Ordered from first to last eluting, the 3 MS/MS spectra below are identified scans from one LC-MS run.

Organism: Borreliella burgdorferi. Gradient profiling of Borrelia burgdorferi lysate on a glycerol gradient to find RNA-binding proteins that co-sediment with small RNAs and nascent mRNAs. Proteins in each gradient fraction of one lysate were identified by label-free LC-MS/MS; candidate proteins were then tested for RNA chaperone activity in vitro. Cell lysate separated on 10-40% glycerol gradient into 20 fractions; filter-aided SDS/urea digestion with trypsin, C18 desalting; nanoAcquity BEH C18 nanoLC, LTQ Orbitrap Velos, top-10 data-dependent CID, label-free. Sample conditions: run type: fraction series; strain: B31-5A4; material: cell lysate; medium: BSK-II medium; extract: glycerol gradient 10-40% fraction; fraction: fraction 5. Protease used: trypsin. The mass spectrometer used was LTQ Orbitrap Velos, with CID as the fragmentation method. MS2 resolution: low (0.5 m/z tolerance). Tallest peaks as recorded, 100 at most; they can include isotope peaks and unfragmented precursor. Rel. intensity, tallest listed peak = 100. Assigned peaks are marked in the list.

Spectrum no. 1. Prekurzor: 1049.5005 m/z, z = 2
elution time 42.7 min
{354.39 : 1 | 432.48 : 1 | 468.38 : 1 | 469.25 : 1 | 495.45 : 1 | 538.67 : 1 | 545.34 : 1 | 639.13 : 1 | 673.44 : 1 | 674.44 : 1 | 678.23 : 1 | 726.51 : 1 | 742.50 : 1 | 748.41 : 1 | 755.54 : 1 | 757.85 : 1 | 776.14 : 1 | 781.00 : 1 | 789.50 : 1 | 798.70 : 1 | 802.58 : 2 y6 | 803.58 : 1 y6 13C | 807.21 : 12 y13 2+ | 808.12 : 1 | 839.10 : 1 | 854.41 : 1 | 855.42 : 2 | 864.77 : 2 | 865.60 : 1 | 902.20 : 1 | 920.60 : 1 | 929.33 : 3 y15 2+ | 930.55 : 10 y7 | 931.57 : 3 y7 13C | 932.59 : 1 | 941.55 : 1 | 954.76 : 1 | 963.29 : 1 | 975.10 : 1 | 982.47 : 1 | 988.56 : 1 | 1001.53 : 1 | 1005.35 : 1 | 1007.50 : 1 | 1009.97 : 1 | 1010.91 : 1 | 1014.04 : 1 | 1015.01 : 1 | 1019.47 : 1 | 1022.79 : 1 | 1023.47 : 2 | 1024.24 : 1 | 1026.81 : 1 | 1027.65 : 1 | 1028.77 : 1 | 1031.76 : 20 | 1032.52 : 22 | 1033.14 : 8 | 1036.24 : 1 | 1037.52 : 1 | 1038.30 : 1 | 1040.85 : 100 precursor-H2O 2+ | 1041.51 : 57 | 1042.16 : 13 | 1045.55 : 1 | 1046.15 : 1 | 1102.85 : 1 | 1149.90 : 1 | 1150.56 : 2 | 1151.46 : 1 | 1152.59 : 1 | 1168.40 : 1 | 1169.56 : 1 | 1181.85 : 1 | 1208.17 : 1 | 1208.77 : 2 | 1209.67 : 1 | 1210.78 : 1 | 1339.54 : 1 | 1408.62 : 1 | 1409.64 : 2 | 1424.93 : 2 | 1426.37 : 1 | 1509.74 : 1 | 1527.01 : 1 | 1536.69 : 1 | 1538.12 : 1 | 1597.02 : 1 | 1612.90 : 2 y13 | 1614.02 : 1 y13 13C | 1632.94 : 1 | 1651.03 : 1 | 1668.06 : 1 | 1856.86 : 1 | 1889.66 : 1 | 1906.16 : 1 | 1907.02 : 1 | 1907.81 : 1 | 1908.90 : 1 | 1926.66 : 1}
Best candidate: QIEDSTSEYDKEKLQER (0.99)
Modifications: none
Molecular formula: C87H140N24O36
Intensity explained: 43%
Bonds covered: 4 of 16
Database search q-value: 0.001
Protein match: Chaperonin GroEL (groEL, P0C923)

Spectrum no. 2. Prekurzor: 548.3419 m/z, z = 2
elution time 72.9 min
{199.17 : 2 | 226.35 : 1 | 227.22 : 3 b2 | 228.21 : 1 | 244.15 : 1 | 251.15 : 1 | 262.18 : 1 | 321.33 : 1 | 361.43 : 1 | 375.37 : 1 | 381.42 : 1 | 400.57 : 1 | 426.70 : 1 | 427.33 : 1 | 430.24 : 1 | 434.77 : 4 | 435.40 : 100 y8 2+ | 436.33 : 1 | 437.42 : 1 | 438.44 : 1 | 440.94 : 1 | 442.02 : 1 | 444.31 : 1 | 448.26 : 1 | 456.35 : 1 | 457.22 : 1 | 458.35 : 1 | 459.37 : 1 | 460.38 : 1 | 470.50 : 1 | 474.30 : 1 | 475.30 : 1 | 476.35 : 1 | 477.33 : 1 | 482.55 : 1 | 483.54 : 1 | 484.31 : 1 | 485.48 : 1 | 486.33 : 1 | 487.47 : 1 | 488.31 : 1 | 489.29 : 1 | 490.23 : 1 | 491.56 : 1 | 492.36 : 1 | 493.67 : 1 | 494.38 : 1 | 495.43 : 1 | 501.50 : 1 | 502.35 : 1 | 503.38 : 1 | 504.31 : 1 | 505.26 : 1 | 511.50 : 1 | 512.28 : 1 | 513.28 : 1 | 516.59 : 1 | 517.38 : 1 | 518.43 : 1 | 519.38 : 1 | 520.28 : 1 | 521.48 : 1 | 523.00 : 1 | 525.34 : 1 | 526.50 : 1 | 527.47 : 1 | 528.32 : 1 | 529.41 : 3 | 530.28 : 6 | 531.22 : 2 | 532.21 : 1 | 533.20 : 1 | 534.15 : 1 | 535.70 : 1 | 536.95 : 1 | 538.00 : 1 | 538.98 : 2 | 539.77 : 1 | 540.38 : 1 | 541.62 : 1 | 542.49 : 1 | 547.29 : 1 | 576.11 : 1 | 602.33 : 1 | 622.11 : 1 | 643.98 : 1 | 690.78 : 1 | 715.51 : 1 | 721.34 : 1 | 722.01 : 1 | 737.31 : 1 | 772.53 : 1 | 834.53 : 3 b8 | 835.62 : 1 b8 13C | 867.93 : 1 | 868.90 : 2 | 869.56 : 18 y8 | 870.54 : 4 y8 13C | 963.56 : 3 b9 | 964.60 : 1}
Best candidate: ILPGIKVLEN (0.90)
Modifications: none
Molecular formula: C51H90N12O14
Intensity explained: 72%
Bonds covered: 3 of 9
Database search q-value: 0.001
Protein match: Phosphoglycerate kinase (pgk, Q59181)

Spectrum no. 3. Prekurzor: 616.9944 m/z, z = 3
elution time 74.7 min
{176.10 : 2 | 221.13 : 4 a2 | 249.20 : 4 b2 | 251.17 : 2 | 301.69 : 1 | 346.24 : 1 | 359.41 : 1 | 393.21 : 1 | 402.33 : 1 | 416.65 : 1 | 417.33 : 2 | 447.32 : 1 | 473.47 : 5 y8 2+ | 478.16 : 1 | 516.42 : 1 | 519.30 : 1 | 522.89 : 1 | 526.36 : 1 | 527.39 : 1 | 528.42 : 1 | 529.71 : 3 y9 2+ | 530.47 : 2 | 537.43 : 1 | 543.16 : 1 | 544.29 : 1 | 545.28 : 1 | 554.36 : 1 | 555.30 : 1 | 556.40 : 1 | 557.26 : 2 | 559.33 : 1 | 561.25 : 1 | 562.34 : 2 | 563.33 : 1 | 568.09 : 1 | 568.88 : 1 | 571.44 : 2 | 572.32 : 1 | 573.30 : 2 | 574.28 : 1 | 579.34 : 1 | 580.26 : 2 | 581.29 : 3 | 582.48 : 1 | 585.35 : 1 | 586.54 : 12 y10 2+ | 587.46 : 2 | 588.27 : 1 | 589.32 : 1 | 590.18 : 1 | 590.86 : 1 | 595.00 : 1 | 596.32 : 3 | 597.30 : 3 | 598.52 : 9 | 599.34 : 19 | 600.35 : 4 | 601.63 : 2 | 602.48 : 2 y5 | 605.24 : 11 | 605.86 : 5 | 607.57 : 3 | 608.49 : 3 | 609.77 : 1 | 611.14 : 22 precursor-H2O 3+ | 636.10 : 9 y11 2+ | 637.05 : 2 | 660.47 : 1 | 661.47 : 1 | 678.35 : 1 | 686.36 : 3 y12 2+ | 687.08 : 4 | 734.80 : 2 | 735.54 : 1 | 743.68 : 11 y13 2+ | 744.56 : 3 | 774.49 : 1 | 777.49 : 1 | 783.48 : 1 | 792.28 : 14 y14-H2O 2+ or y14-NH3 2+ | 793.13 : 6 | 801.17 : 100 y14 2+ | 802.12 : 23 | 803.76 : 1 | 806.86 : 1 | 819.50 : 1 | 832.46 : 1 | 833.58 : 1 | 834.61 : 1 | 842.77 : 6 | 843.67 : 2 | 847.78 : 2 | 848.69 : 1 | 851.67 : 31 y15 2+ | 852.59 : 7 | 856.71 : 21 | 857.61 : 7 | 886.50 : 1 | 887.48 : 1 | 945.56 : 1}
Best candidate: FTDNTVLILDDGKLER (0.99)
Modifications: none
Molecular formula: C81H133N21O28
Intensity explained: 50%
Bonds covered: 9 of 15
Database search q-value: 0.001
Protein match: Large ribosomal subunit protein bL25 (rplY, O51727)